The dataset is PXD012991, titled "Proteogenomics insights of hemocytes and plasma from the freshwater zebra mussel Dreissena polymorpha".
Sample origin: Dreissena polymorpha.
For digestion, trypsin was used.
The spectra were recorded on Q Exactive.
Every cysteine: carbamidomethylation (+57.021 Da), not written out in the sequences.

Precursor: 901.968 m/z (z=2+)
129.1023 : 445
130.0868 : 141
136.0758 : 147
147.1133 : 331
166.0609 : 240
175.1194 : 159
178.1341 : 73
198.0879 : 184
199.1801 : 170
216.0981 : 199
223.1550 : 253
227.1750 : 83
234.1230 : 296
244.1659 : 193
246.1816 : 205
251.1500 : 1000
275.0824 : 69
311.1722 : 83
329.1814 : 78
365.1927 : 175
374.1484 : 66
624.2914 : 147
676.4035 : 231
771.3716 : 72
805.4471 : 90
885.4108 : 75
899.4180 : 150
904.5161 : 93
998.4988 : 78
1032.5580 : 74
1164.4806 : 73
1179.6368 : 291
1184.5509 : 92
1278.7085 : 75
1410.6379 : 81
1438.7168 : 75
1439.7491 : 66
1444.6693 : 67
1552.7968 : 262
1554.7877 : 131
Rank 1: LHNCVFQVEGPYIVK 99%
PTMs: only the fixed ones
Monoisotopic mass: 1801.9185 Da
Bonds covered: 11 of 14
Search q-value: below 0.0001
From protein: Transglutaminase-like domain-containing protein (DPMN_180250, A0A9D4EDV7)
Taxon: Dreissena polymorpha
Residues the ladder does not order: L1-H2, F6-Q7, P11-Y12
Fragment matches:
129.1023 : 445 "y1-H2O"
130.0868 : 141 "y1-NH3"
136.0758 : 147 "Imm-Y"
147.1133 : 331 "y1"
166.0609 : 240 "?"
175.1194 : 159 "?"
178.1341 : 73 "?"
198.0879 : 184 "?"
199.1801 : 170 "?"
216.0981 : 199 "?"
223.1550 : 253 "a2"
227.1750 : 83 "?"
234.1230 : 296 "?"
244.1659 : 193 "?"
246.1816 : 205 "y2"
251.1500 : 1000 "b2"
275.0824 : 69 "int NC"
311.1722 : 83 "?"
329.1814 : 78 "?"
365.1927 : 175 "b3"
374.1484 : 66 "int NCV"
624.2914 : 147 "b5"
676.4035 : 231 "y6"
771.3716 : 72 "?"
805.4471 : 90 "y7"
885.4108 : 75 "?"
899.4180 : 150 "b7"
904.5161 : 93 "y8"
998.4988 : 78 "b8"
1032.5580 : 74 "?"
1164.4806 : 73 "?"
1179.6368 : 291 "y10"
1184.5509 : 92 "b10"
1278.7085 : 75 "y11"
1410.6379 : 81 "?"
1438.7168 : 75 "?"
1439.7491 : 66 "?"
1444.6693 : 67 "b12"
1552.7968 : 262 "y13"
1554.7877 : 131 "?"